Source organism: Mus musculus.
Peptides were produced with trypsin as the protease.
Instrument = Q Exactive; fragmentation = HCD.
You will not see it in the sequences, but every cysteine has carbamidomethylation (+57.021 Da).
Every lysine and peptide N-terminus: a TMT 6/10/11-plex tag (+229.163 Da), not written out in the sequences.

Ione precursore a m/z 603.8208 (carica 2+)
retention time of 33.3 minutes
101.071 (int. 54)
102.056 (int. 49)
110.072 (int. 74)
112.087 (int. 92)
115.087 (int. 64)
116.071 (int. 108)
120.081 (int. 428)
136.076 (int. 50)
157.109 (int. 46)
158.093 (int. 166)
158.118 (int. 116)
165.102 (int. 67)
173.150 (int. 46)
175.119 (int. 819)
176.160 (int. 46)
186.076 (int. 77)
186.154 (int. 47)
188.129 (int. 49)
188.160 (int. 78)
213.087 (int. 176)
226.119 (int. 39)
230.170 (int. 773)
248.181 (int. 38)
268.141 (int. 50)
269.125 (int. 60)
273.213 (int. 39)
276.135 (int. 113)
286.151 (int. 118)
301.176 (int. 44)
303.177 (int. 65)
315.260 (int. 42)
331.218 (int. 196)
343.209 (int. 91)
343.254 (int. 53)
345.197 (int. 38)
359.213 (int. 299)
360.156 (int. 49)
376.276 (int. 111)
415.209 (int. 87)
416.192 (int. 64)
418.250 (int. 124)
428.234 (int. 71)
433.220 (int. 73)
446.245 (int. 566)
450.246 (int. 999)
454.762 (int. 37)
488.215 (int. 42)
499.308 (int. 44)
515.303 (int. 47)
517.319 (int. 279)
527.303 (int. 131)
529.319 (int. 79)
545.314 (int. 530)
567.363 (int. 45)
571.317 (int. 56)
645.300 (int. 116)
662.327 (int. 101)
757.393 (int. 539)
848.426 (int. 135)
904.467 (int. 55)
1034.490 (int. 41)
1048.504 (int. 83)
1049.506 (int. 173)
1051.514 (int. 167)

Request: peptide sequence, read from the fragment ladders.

Precursor m/z 603.8208 at 2+ works out to 1205.627 Da neutral mass.

y-ion series, C-terminus onward, starting at 19.018 (water plus a proton):
y1 175.119: +156.101 = R
y2 303.177: +128.058 = Q
y3 450.246: +147.069 = F
y5 662.327: +212.081 = maybe D + P; order not shown
y? 848.426: +186.099 = maybe W, or S + V; order not shown
Last y ion to whole peptide (MH+): 358.21 = E with the terminal +229.16

With a proton (1.007) as the starting point, the b ladder from the N-terminus reads:
b1 359.213: +358.206 = E with the terminal +229.16
b2 446.245: +87.032 = S
b3 545.314: +99.069 = V
b5 757.393: +212.079 = maybe D + P; order not shown
b6 904.467: +147.074 = F
Remaining mass between the last b ion and MH+ - H2O: 284.16 = maybe Q + R; order not shown

Together the steps give ESV[212.079]FQR, with each open stretch written as its mass.

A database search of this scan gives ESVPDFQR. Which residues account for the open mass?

PD weighs 212.080, for the gap of 212.079.
Calculated mass 1205.624 Da; observed 1205.627 Da.

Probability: 99%
Peak identities: 101.071 -> Q immonium, 102.056 -> E immonium, 112.087 -> R-17 immonium, 120.081 -> F immonium, 157.109 -> y1-18, 158.093 -> y1-17, 175.119 -> y1, 213.087 -> int(PD), 230.170 -> intact tag, 276.135 -> int(FQ), 286.151 -> y2-17, 303.177 -> y2, 331.218 -> a1, 359.213 -> b1, 360.156 -> int(PDF), 418.250 -> a2, 428.234 -> b2-18, 433.220 -> y3-17, 446.245 -> b2, 450.246 -> y3, 488.215 -> int(PDFQ), 517.319 -> a3, 527.303 -> b3-18, 545.314 -> b3, 645.300 -> y5-17, 662.327 -> y5, 757.393 -> b5, 848.426 -> y7, 904.467 -> b6